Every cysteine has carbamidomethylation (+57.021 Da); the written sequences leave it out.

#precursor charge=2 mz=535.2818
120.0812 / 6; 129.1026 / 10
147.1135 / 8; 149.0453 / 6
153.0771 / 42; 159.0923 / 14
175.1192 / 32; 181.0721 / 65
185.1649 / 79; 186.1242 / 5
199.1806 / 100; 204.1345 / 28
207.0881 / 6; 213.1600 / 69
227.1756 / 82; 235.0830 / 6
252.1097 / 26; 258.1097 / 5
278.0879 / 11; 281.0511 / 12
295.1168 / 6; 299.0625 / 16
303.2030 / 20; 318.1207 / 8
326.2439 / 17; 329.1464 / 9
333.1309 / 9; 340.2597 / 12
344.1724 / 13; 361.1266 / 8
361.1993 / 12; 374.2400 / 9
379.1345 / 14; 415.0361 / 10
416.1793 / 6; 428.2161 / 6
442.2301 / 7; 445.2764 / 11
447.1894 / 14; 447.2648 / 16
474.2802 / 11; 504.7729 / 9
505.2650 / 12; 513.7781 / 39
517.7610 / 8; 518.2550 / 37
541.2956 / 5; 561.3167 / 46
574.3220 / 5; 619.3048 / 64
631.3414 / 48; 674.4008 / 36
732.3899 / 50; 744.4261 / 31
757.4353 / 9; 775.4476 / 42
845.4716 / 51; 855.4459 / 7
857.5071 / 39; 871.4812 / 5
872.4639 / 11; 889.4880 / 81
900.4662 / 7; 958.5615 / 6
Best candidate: [+43.0058]-HNTLSLWR
Match confidence: probable
Modified residues: carbamylation on the N-terminus
Elemental formula: C47H72N16O13
Theoretical neutral mass: 1068.5465 Da
Mass error: +2.4 ppm
Cleavages seen: 7 of 7
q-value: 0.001
Observed mass: 1068.549 Da
Fragment assignments: 175.1192 = y1 | 361.1993 = y2 | 474.2802 = y3 | 561.3167 = y4 | 674.4008 = y5 | 775.4476 = y6 | 889.4880 = y7 | 181.0721 = b1 | 295.1168 = b2 | 344.1724 = y2-17 | 757.4353 = y6-18 | 871.4812 = y7-18 | 872.4639 = y7-17 | 278.0879 = b2-17 | 379.1345 = b3-17 | 153.0771 = a1 | 159.0923 = Imm-W

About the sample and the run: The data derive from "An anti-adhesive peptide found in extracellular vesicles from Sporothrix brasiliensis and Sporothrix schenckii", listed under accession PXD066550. Species of origin: Sporothrix sp. Extracellular vesicles were isolated from two sporotrichosis agents, Sporothrix brasiliensis and Sporothrix schenckii, grown on solid medium, and their protein cargo was characterised by label-free proteomics to find shared and species-specific components. Three biological replicates per species were run, mostly in technical duplicate. Digestion protease: trypsin. Mass spectrometer Orbitrap Exploris 480, fragmentation HCD.